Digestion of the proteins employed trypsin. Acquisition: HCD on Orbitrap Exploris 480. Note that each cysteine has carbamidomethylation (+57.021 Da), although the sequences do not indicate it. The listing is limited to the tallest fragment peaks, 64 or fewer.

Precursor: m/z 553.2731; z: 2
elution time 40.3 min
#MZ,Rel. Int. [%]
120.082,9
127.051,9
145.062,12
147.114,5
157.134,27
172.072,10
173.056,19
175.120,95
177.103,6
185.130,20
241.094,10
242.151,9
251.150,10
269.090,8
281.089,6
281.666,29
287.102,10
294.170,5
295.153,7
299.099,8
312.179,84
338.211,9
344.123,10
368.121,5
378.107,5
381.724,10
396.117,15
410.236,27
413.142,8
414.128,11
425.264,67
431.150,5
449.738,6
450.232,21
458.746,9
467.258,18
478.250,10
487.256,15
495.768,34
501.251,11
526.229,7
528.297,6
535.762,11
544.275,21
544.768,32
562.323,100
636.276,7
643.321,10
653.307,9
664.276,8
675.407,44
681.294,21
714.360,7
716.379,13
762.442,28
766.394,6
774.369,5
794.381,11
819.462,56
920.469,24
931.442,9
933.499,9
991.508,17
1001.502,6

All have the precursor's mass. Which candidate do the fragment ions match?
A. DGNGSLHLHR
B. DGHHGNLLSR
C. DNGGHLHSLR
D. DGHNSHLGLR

Final answer: A, DGNGSLHLHR. Match counts for b and y ions: 20 for A, 6 for B, 10 for C and 6 for D.

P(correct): 0.90
Fragment annotation: 562.32 is y4 | 175.12 is y1 | 312.18 is y2 | 425.26 is y3 | 819.46 is y7 | 675.41 is y5 | 495.77 is y9++ | 544.77 is precursor-NH3++ | 762.44 is y6 | 410.24 is y7++ | 544.28 is precursor-H2O++ | 681.29 is b7 | 173.06 is b2 | 467.26 is y8++ | 487.26 is y9-NH3++ | 145.06 is a2 | 414.13 is b5-NH3 | 794.38 is b8 | 381.72 is y6++ | 251.15 is int. LH | 172.07 is int. GN | 287.10 is b3 | 344.12 is b4 | 931.44 is b9 | 933.50 is y8 | 458.75 is y8-NH3++ | 653.31 is a7 | 338.21 is y5++ | 664.28 is b7-NH3 | 413.14 is b5-H2O | 269.09 is b3-H2O | 295.15 is y2-NH3 | 526.23 is b6-H2O | 294.17 is y2-H2O | 431.15 is b5